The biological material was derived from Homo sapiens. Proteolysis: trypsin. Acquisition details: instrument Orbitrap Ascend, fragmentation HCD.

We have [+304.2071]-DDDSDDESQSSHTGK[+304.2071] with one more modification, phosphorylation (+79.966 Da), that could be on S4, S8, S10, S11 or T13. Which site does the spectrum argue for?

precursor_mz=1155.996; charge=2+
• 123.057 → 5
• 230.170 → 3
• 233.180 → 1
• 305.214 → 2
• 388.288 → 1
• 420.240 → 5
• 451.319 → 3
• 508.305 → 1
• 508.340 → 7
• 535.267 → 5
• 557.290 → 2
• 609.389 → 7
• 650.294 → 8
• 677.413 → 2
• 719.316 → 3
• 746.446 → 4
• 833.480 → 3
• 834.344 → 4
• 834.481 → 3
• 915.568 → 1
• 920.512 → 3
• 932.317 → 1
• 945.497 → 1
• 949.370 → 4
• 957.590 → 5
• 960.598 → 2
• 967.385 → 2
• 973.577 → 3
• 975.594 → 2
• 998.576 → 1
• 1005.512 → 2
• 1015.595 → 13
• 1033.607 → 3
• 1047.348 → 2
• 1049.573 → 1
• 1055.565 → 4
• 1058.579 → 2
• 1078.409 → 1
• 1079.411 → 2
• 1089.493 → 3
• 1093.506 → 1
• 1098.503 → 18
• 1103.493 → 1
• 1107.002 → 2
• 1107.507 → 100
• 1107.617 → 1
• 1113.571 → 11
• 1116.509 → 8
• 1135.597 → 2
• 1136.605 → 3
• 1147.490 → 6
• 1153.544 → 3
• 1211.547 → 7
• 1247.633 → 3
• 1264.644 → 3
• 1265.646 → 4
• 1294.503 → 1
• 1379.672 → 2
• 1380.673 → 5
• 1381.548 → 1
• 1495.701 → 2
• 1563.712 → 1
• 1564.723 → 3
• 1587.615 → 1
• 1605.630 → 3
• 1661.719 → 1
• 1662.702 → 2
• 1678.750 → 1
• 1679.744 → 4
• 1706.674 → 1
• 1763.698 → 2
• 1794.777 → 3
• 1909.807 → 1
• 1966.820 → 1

The modification is assigned to S4: [+304.2071]-DDDS[+79.9663]DDESQSSHTGK[+304.2071]. Supporting ion data: b6+ at 1047.348, y8+ at 1135.597 and y9+ at 1264.644. Fit: S4, not S8. The fragment evidence, y6+ at 920.512, y8+ at 1135.597 and y9+ at 1264.644, agrees with S4 but not with S10. Placement on S4 fits y5+ at 833.480, y6+ at 920.512 and y9+ at 1264.644; placement on S11 does not.

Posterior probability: 99%
Labelled peaks: 305.214 [cleaved tag]; 420.240 [b1+]; 451.319 [y1+]; 508.340 [y2+]; 535.267 [b2+]; 609.389 [y3+]; 650.294 [b3+]; 719.316 [b4-H3PO4+]; 746.446 [y4+]; 833.480 [y5+]; 834.344 [b5-H3PO4+]; 834.481 [y5+ isotope]; 920.512 [y6+]; 932.317 [b5+]; 949.370 [b6-H3PO4+]; 1047.348 [b6+]; 1078.409 [b7-H3PO4+]; 1107.002 [prec-H3PO4++]; 1135.597 [y8+]; 1147.490 [prec-NH3++]; 1264.644 [y9+]; 1265.646 [y9+ isotope]; 1379.672 [y10+]; 1563.712 [y12-H3PO4+]; 1678.750 [y13-H3PO4+]